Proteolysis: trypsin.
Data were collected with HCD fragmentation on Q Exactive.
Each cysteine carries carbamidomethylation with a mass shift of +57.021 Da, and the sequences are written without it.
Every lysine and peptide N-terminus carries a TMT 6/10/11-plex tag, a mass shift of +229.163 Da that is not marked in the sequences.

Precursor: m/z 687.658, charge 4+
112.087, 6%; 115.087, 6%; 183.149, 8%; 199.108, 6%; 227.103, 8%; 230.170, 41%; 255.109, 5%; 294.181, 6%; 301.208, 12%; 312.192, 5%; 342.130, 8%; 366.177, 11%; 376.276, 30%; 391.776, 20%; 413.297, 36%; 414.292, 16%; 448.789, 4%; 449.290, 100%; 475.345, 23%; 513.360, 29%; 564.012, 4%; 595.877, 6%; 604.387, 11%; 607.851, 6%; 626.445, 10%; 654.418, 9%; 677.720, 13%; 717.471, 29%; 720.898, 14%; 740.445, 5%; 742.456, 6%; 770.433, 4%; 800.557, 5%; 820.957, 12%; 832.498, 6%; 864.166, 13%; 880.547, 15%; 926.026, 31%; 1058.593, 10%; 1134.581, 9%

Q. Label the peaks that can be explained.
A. 112.087 (imm(R-NH3)); 199.108 (int PE-CO); 227.103 (int PE); 230.170 (cleaved tag); 294.181 (y3-NH3++); 301.208 (b1); 312.192 (int PIT); 342.130 (int PED); 376.276 (y1); 391.776 (b5++); 414.292 (b2); 449.290 (b6++); 475.345 (y2); 513.360 (b3); 564.012 (b13+++); 595.877 (b9-H2O++); 604.387 (y3); 607.851 (y8++); 626.445 (b4); 654.418 (b10++); 677.720 (b16+++); 717.471 (y4); 720.898 (y10++); 770.433 (y11++); 820.957 (y12++); 832.498 (y5); 880.547 (b6-NH3); 926.026 (y14++); 1058.593 (y7)

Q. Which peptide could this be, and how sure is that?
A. ALVIRDPITVPERPEDLEVK - 99%

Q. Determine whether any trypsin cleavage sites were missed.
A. It contains 1, located after R5.